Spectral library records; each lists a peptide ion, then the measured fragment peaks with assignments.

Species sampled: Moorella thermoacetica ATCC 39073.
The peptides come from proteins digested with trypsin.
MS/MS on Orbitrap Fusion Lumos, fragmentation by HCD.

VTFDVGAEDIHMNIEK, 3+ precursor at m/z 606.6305
(1355.672,117) [y12]  (1256.593,741) [y11]  (1199.582,194) [y10]  (1128.535,387) [y9]
(1110.498,216)  (999.493,373) [y8]  (985.571,138)  (981.456,179)
(978.440,239)  (884.468,306) [y7]  (868.366,155)  (865.498,284)
(853.388,157)  (815.386,135)  (810.896,186)  (809.384,238) [y14++]
(771.385,641) [y6]  (754.332,117)  (735.849,316) [y13++]  (729.390,300)
(725.841,149)  (725.349,143)  (711.375,138)  (704.366,161)
(678.336,452) [y12++]  (634.324,376) [y5]  (628.802,907) [y11++]  (600.352,153)
(597.302,172)  (564.769,145) [y9++]  (503.282,224) [y4]  (499.300,629)
(463.218,129) [b4]  (389.243,126) [y3]  (373.134,137) [int. GAED]  (364.150,408) [int. TFD]
(276.155,200) [y2]  (272.125,162) [int. DVG]  (263.103,467) [int. FD]  (261.091,168)
(258.146,192) [y2-H2O]  (250.153,170)  (249.124,156) [int. TF]  (235.108,173) [int. FD-CO]
(221.128,480) [int. TF-CO]  (215.139,215)  (201.124,659) [b2]  (199.180,133)
(197.129,133)  (187.108,295)  (185.165,152)  (183.113,177) [b2-H2O]
(178.251,271)  (175.119,233)  (173.129,999) [a2]  (169.134,171)
(159.092,300)  (147.113,321) [y1]  (136.076,371)  (130.087,147) [y1-NH3]
(129.102,219) [y1-H2O]  (128.107,422)  (120.081,611) [immonium F]  (110.072,179) [immonium H]
Chance of being right: 99%

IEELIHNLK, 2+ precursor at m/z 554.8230
(1011.553,174)  (995.552,612) [y8]  (981.503,193)  (977.542,106) [y8-H2O]
(914.498,88)  (894.465,597)  (893.437,370)  (892.439,128)
(866.511,999) [y7]  (849.447,163) [b7]  (848.503,171) [y7-H2O]  (843.459,268)
(823.396,96)  (822.403,209)  (821.406,141)  (781.383,778)
(751.362,179)  (750.361,132)  (737.475,379)  (736.362,155)
(720.414,154)  (634.315,870)  (624.384,433) [y5]  (607.318,193)
(546.278,647)  (537.274,208)  (533.267,527)  (511.299,826) [y4]
(498.280,120) [y8++]  (494.275,95) [y4-NH3]  (493.282,116)  (489.275,299) [y8-H2O++]
(485.263,130) [b4]  (478.277,95) [int. LIHN]  (476.257,87)  (424.754,189) [y7-H2O++]
(422.232,112)  (374.240,322) [y3]  (372.176,471) [b3]  (365.191,143) [int. IHN]
(347.204,148)  (343.207,127)  (320.166,104)  (311.172,140)
(260.197,90) [y2]  (259.092,168) [int. EE]  (252.110,194) [int. HN]  (243.134,827) [b2]
(216.098,133)  (215.139,959) [a2]  (215.104,174)  (198.087,224)
(197.128,102)  (187.108,404)  (178.247,319)  (175.119,343)
(169.097,111)  (147.113,214) [y1]  (143.118,94)  (136.076,118)
(130.087,133) [y1-NH3]  (129.102,229) [y1-H2O]  (120.081,284)  (110.072,217) [immonium H]
Chance of being right: 99%

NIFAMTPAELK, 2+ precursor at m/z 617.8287
(1130.593,49)  (1063.524,52)  (1048.558,56)  (1007.523,658) [y9]
(989.509,51) [y9-H2O]  (985.510,88)  (971.552,385)  (884.475,51)
(861.442,42)  (860.454,313) [y8]  (815.409,58)  (789.419,218) [y7]
(741.496,73)  (696.330,44)  (658.380,196) [y6]  (642.434,72)
(611.594,41)  (602.939,54)  (602.608,51)  (589.337,49)
(557.330,442) [y5]  (553.301,82)  (543.364,53)  (504.225,44)
(426.281,64)  (411.225,89) [int. PAEL]  (405.215,48)  (375.202,127) [b3]
(371.230,45) [y3-H2O]  (356.218,42)  (334.105,67)  (318.147,64)
(316.168,52)  (313.194,170)  (306.145,559)  (298.140,126) [int. PAE]
(285.199,104)  (260.197,71) [y2]  (235.144,266)  (233.129,42)
(228.134,258) [b2]  (221.128,51)  (219.113,59) [int. FA]  (213.160,99)
(209.092,52)  (201.124,71)  (200.140,999) [a2]  (191.118,53) [int. FA-CO]
(187.071,45)  (185.165,53)  (183.113,105)  (178.253,89)
(175.119,105)  (172.116,71)  (171.114,67)  (159.077,58)
(155.118,106)  (150.059,42)  (147.113,56) [y1]  (143.118,63)
(141.102,65)  (136.076,275)  (129.103,58) [y1-H2O]  (120.081,185) [immonium F]
Chance of being right: 99%